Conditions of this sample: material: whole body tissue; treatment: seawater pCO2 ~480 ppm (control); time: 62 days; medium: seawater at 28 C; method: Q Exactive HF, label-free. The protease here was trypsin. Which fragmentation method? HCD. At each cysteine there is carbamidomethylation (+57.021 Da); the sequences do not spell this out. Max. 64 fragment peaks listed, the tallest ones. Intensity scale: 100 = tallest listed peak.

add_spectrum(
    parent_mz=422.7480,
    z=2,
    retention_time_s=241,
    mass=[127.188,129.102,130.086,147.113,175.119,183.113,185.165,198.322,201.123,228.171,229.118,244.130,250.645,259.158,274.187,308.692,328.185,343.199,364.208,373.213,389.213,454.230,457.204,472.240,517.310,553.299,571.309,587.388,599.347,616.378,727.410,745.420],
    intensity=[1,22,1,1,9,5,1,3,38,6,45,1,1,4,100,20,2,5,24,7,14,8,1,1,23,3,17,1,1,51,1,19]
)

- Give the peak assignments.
  y1 = 175.12 | a2 = 201.12 | int. VK = 228.17 | b2 = 229.12 | int. KD = 244.13 | y4-17(2+) = 250.65 | y4(2+) = 259.16 | y2 = 274.19 | y5(2+) = 308.69 | b3 = 328.19 | int. VKD = 343.20 | y6-18(2+) = 364.21 | y6(2+) = 373.21 | y3 = 389.21 | int. EVKD = 472.24 | y4 = 517.31 | b5-18 = 553.30 | b5 = 571.31 | y5-17 = 599.35 | y5 = 616.38 | y6-18 = 727.41 | y6 = 745.42

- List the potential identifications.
  VEVKDVR
Chance of being right: 99%

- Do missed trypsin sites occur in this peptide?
  Cleavage was missed after K4, for a total of 1.

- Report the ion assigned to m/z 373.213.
  m/z 373.213 is y6(2+): the last 6 residues (EVKDVR), charge 2+.